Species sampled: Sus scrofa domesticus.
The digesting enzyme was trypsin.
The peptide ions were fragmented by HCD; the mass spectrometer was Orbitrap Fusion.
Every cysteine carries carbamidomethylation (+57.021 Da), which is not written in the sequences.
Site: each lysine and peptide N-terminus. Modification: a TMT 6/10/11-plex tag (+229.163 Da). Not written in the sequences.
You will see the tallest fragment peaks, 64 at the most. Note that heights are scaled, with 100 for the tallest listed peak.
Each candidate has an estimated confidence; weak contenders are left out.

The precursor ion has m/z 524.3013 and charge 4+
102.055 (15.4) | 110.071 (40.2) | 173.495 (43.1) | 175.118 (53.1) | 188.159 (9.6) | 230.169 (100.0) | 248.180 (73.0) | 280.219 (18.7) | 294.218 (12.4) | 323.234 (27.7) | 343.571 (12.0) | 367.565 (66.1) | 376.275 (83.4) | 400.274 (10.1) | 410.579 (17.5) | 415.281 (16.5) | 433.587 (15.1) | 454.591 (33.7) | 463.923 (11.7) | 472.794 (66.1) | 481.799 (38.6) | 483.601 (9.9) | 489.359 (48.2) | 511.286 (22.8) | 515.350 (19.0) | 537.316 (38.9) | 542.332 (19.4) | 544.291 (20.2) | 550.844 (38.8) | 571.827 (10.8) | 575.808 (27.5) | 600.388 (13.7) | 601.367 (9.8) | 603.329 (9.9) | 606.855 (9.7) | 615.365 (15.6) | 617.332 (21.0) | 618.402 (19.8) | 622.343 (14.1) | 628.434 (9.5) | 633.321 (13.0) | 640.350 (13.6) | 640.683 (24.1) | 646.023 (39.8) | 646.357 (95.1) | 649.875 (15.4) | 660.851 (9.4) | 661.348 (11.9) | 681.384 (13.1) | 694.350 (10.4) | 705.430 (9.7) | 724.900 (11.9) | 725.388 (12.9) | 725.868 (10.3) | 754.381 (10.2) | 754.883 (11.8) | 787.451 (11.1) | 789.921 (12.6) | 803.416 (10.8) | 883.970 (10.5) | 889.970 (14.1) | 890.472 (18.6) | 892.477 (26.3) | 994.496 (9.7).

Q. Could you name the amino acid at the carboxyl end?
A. The residue is arginine (R).

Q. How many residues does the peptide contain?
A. It contains 11 residues.

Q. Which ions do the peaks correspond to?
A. cleaved tag = 230.17, b4++ = 472.79, y1 = 175.12, b5++ = 537.32, y3++ = 323.23, y7++ = 575.81, y6++ = 511.29, b6++ = 617.33, y2-NH3 = 515.35, b3++ = 415.28, immonium E = 102.06, int. ELK = 600.39, y8++ = 633.32, b1++ = 294.22, b7++ M+1 = 661.35, y10++ M+1 = 754.88, y10++ = 754.38, y3-NH3 = 628.43, b7++ = 660.85

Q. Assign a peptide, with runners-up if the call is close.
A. KLEDECSELKR [very high]

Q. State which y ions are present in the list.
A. y1, y3, y6, y7, y8 and y10.